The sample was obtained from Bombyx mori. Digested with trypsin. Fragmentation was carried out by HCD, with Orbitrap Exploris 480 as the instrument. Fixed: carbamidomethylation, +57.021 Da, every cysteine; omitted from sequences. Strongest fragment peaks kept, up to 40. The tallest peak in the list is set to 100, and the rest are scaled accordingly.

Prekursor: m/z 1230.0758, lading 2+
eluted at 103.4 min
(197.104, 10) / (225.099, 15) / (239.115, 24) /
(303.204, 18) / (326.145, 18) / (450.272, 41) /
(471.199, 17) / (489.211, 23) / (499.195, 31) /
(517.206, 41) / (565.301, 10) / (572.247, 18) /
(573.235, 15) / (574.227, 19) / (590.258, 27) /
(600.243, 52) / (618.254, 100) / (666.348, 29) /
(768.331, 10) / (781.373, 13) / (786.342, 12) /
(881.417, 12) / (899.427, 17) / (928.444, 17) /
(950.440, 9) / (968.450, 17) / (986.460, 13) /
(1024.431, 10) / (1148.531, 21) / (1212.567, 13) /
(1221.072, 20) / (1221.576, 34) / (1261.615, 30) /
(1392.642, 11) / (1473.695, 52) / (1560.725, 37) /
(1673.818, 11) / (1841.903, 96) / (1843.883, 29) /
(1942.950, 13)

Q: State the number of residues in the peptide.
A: 22 residues long.

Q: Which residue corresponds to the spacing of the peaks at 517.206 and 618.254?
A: The gap is 101.048, which matches threonine (T), residue mass 101.048.

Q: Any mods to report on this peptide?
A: Negative.

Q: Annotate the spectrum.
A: 303.204 -> y(3); 450.272 -> y(4); 565.301 -> y(5); 666.348 -> y(6); 781.373 -> y(7); 928.444 -> y(8); 1148.531 -> y(10); 1261.615 -> y(11); 1473.695 -> y(13); 1560.725 -> y(14); 1673.818 -> y(15); 1841.903 -> y(17); 1942.950 -> y(18); 517.206 -> b(4); 618.254 -> b(5); 786.342 -> b(7); 899.427 -> b(8); 986.460 -> b(9); 499.195 -> b(4)-H2O; 600.243 -> b(5)-H2O; 768.331 -> b(7)-H2O; 881.417 -> b(8)-H2O; 968.450 -> b(9)-H2O; 489.211 -> a(4); 590.258 -> a(5); 1221.072 -> precursor-H2O 2+; 197.104 -> int(SH-CO); 225.099 -> int(SH); 239.115 -> int(HT); 326.145 -> int(SHT); 1221.576 -> precursor-H2O 2+ iso1

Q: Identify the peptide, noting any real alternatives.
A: EYSHTPALSPDLGYFDTDFGVK 0.99

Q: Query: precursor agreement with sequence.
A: The calculated m/z comes out at 1230.0737, for an error of +1.7 ppm.

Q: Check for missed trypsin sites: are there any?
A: No.

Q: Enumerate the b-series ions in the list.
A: b4, b5, b7, b8 and b9.

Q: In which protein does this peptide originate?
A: CN hydrolase domain-containing protein (A0A8R2AS38), residues 167 to 188.